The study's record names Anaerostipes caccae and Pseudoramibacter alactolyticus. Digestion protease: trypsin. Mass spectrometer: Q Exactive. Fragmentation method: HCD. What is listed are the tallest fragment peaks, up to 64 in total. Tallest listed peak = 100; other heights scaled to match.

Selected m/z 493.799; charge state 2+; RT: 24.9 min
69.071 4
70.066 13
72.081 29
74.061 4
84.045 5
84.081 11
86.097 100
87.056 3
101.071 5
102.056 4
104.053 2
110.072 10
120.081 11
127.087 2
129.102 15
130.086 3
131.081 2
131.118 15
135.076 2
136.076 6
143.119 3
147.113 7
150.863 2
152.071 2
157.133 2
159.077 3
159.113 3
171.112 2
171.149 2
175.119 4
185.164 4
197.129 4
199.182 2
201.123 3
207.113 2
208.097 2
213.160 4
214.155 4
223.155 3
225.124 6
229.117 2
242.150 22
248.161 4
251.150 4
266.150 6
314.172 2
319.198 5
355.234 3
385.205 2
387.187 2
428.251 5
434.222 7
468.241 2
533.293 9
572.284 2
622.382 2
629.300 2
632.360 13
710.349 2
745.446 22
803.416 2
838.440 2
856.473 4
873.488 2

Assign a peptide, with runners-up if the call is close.
IQIVVDATK
Certainty: 0.99
Alternatives: none

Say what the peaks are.
  72.081 imm. V
  74.061 imm. T
  84.045 imm. Q-NH3
  84.081 imm. K-NH3
  86.097 imm. L/I
  101.071 imm. Q
  129.102 y1-H2O
  130.086 y1-NH3
  147.113 y1
  185.164 internal IV-CO
  213.160 internal IV
  214.155 a2
  225.124 b2-NH3
  242.150 b2
  248.161 y2
  314.172 internal VVD
  319.198 y3
  355.234 b3
  387.187 internal VDAT
  428.251 y8-H2O++
  434.222 y4
  533.293 y5
  632.360 y6
  745.446 y7
  856.473 y8-NH3

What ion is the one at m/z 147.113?
At m/z 147.113 the ion is y1, which denotes the last residue (K), charge 1+.